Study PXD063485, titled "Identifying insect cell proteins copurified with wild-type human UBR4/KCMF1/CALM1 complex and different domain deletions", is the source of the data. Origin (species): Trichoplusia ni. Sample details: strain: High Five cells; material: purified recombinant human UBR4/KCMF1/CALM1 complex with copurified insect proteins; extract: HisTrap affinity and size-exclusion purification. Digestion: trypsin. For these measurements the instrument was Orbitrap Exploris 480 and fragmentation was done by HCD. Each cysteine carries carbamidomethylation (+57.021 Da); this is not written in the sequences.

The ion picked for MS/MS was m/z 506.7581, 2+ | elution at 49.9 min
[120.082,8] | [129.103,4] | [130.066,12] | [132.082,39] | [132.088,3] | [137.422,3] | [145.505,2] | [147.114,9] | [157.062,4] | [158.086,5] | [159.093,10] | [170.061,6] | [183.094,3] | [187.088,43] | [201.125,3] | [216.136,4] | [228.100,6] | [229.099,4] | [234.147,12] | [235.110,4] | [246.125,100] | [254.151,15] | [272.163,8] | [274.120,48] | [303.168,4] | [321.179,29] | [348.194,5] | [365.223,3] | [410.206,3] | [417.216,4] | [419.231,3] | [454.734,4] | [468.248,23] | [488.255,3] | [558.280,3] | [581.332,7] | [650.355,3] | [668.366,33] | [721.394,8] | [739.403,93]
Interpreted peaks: 120.082 -> Imm-F; 129.103 -> y1-H2O; 147.114 -> y1; 159.093 -> Imm-W; 201.125 -> internal SL; 216.136 -> y2-H2O; 234.147 -> y2; 235.110 -> internal FS; 246.125 -> a2; 254.151 -> internal ASL-H2O; 272.163 -> internal ASL; 274.120 -> b2; 303.168 -> y3-H2O; 321.179 -> y3; 348.194 -> internal SLF; 419.231 -> internal ASLF; 454.734 -> y8-NH3(2+); 468.248 -> y4; 581.332 -> y5; 650.355 -> y6-H2O; 668.366 -> y6; 721.394 -> y7-H2O; 739.403 -> y7
Peptide: SWASLFSSK [confident, 99%]
Mods: none | Chemical formula: C47H69N11O14 | Theoretical neutral mass: 1011.5025 Da | Precursor error: -0.9 ppm | Cleavages seen: 7 of 8 | From protein: ubiquitinyl hydrolase 1 (LOC113501340, A0A7E5WC24) | Organism: Trichoplusia ni | Measured neutral mass: 1011.502 Da | Order taken from the database: S1-W2